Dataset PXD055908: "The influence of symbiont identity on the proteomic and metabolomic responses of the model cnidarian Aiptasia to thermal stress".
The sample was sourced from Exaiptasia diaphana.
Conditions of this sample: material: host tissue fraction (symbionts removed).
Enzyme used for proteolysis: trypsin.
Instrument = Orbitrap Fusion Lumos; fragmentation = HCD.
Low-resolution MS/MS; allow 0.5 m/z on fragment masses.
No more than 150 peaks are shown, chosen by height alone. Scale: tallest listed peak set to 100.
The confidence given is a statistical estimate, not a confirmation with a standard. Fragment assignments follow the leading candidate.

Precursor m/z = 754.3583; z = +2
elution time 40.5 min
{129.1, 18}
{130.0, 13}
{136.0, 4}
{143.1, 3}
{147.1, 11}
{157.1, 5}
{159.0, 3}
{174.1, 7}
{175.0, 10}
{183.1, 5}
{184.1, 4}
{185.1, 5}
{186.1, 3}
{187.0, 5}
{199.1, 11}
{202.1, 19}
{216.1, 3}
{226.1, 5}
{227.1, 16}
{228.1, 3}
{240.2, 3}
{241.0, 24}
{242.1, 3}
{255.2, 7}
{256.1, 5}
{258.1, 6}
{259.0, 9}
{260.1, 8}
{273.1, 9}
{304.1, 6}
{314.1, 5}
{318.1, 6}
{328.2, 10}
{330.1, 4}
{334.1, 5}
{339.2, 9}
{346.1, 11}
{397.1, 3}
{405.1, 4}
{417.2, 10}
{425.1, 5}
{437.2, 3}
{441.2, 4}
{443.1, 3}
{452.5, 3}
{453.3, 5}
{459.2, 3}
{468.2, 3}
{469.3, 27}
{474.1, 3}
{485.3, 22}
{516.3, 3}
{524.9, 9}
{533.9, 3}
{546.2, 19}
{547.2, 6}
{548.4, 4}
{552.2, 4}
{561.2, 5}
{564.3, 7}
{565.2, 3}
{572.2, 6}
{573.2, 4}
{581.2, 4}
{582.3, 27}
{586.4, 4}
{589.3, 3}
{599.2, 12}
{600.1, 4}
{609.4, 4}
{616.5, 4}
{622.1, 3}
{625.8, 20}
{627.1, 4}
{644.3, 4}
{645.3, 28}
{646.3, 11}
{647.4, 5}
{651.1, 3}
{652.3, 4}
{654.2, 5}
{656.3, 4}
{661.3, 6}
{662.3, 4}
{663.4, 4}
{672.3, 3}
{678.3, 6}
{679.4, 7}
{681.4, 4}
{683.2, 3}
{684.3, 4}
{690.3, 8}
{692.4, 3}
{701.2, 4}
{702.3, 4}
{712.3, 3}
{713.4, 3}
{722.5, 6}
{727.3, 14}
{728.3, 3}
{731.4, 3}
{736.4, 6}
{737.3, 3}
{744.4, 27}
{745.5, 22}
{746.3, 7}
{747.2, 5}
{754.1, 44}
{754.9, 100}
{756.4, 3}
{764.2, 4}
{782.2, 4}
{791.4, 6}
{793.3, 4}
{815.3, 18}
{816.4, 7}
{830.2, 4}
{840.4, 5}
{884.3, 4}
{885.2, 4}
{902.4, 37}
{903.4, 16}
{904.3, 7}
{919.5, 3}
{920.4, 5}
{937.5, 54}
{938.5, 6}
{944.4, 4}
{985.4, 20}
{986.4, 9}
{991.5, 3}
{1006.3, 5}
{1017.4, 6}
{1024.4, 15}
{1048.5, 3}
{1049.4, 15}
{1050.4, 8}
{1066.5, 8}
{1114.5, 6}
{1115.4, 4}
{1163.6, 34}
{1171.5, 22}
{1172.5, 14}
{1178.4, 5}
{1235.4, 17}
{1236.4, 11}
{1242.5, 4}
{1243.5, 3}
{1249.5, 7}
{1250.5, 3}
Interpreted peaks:
  175.0 y1
  304.1 y2
  417.2 y3
  546.2 y4
  645.3 y5
  744.4 y6
  815.3 y7
  902.4 y8
  1049.4 y9
  1178.4 y10
  1235.4 y11
  202.1 b2
  273.1 b3
  330.1 b4
  459.2 b5
  764.2 b8
  157.1 y1-H2O
  727.3 y6-NH3
  441.2 b5-H2O
  944.4 b10-H2O
  174.1 a2
  547.2 y4 iso1
  646.3 y5 iso1
  728.3 y6-NH3 iso1
  816.4 y7 iso1
  903.4 y8 iso1
  1050.4 y9 iso1
  1236.4 y11 iso1
Likeliest peptide: NSAGEM(ox)SAVVEIER (confidence 0.99)
Mods: oxidation on M6; Intensity explained: 25%; Backbone bonds with an ion: 12 of 13; From protein: Neural cell adhesion molecule 1-like (A0A913XXA0); Position in protein: 287-300; Order not fixed by the main ion series: N1-S2